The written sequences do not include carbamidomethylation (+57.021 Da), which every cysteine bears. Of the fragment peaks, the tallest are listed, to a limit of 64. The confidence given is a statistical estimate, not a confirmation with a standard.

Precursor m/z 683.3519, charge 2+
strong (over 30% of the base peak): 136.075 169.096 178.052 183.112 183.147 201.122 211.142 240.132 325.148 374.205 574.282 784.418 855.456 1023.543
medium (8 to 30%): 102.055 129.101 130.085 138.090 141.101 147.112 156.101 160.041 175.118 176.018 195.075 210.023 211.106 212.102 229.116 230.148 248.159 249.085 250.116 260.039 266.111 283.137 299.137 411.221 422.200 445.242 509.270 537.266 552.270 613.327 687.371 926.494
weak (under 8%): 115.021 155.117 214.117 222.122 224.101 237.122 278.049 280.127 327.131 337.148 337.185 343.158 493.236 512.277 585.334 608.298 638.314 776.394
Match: EVNPAAPIYYTK, probability 0.99
Calculated monoisotopic mass: 1364.6976 Da
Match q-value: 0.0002
Protein match: BldKB, putative ABC transport system lipoprotein (bldKB, Q93IU2)
Position in protein: 559-570
Measured neutral mass: 1364.689 Da
Explained peaks:
a2	201.12
y6	784.42
int. PA	169.10
y9	1023.54
int. PI-CO	183.15
b3-H2O	325.15
imm(Y)	136.08
int. PI	211.14
y4	574.28
y7	855.46
int. PIY	374.21
int. PAA	240.13
b2-H2O	211.11
int. NP	212.10
int. PA-CO	141.10
y1-H2O	129.10
y2	248.16
y3	411.22
y1	147.11
y8	926.49
b2	229.12
a1	102.06
b4-H2O	422.20
y1-NH3	130.09
int. NPA	283.14
int. YY-CO	299.14
int. PIYY	537.27
y5	687.37
int. PAAPIY	613.33
y2-H2O	230.15
int. APIY	445.24
y9++	512.28
int. PAAP	337.19
int. YY	327.13
b3	343.16
b5-H2O	493.24
int. PIYYT	638.31
int. VN	214.12

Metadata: Sample: Streptomyces coelicolor A3(2). The sample: strain: A3(2); material: 70S ribosome fraction; genotype: wild type; treatment: untreated. Digestion enzyme: trypsin. The fragmentation method was HCD, and the measurements were made on Q Exactive.